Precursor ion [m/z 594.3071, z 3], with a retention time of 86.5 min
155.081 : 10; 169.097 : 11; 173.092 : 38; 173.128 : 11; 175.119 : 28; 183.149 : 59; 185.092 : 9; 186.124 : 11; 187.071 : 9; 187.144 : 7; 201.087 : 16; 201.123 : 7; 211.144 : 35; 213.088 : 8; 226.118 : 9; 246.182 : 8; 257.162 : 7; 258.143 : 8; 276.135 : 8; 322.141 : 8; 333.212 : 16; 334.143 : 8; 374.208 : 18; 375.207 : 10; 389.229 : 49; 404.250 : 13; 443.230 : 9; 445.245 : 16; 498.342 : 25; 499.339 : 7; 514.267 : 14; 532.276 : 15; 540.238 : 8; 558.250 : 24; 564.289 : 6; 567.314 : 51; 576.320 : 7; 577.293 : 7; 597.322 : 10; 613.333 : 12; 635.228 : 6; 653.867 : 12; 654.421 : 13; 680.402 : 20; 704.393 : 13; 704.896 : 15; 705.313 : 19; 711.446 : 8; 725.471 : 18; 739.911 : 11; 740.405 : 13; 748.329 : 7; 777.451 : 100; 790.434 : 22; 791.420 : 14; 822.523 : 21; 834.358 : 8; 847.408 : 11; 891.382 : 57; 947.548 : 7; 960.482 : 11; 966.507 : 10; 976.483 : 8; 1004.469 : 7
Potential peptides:
#1 K[Carbamidomethyl]AGEDFEGIPIYASVK, probability 75%
#2 [Carbamidomethyl]-KAGEDFEGIPIYASVK, probability 15%
Positional isomers that this scan does not fully resolve.
Protein: Succinate--CoA ligase [ADP-forming] subunit alpha (sucD, Q1LR70)
Taxon: Cupriavidus metallidurans
Observed mass: 1779.899 Da
Peak labels (best match): {"246.18": "y2", "257.16": "b2", "258.14": "int ASV", "322.14": "int YAS", "333.21": "y3", "374.21": "int PIY", "389.23": "y7++", "404.25": "y4", "443.23": "b4", "445.25": "int PIYA", "532.28": "int PIYAS", "540.24": "b5-H2O", "558.25": "b5", "567.31": "y5", "680.40": "y6", "705.31": "b6", "777.45": "y7", "834.36": "b7", "891.38": "b8", "947.55": "y9", "1004.47": "b9"}

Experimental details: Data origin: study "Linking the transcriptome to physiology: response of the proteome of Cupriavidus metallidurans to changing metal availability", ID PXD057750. Biological source: Cupriavidus metallidurans CH34. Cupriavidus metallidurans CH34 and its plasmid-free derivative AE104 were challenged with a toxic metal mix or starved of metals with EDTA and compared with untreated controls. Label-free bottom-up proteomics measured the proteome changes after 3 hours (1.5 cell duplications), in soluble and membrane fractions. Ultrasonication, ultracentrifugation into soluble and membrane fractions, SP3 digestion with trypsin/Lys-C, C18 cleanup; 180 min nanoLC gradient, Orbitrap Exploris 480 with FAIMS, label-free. Conditions of this sample: medium: Tris-buffered mineral salt medium with sodium gluconate. Digested with trypsin. The spectra come from Orbitrap Exploris 480, and fragmentation was by HCD.